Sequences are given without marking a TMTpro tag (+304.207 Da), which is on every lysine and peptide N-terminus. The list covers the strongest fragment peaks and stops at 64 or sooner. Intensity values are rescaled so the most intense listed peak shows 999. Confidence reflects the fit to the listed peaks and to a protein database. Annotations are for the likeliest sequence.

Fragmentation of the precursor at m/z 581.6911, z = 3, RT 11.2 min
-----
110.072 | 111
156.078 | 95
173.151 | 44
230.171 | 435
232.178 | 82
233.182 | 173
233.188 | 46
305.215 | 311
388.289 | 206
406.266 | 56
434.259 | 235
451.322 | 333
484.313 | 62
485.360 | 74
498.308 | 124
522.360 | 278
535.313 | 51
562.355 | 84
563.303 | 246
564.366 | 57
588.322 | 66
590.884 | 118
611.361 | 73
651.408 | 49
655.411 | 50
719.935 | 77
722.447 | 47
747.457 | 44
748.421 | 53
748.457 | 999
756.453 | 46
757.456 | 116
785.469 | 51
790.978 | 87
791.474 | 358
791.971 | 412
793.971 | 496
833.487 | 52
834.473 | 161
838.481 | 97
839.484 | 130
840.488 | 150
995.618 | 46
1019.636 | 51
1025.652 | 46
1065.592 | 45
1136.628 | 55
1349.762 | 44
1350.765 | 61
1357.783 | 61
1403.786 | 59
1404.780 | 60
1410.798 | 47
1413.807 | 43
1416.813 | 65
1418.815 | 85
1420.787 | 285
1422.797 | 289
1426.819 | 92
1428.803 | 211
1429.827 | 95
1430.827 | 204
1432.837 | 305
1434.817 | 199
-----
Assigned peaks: y1 +K 451.322 | y2 +A 522.360 | y3 +E 651.408 | y4 +P 748.457 | y5^2 +K 590.884 | y6^2 +E 655.411 | b1 +E 434.259 | b2 +E 563.303 | b3 +K 995.618 | b3^2 498.308 | b5^2 +PE 611.361 | a1 406.266 | a2 535.313 | cleaved tag 305.215
Best match: EEKPEAK
Confidence: 0.99
Calculated monoisotopic mass: 1742.0396 Da
Share of listed intensity explained: 32%
Bonds covered: 6 of 6
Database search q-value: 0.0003
From protein: Histone deacetylase 1 (Hdac1, O09106)
Position in protein: 467-473
Measured neutral mass: 1742.051 Da
Residues the ladder does not order: none

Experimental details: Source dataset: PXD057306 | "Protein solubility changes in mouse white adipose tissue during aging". The sample comes from Mus musculus. The study examines how protein solubility (the insoluble proteome) changes in mouse white adipose tissue with aging. Soluble and insoluble tissue fractions were labeled with 18-plex TMT, pooled into one mix, and analyzed as a series of basic pH reverse phase fractions. The sample: run type: fraction series; material: white adipose tissue; fraction: basic pH reverse phase fraction 19. Proteolytic enzyme: trypsin. MS instrument: Q Exactive HF | fragmentation: HCD.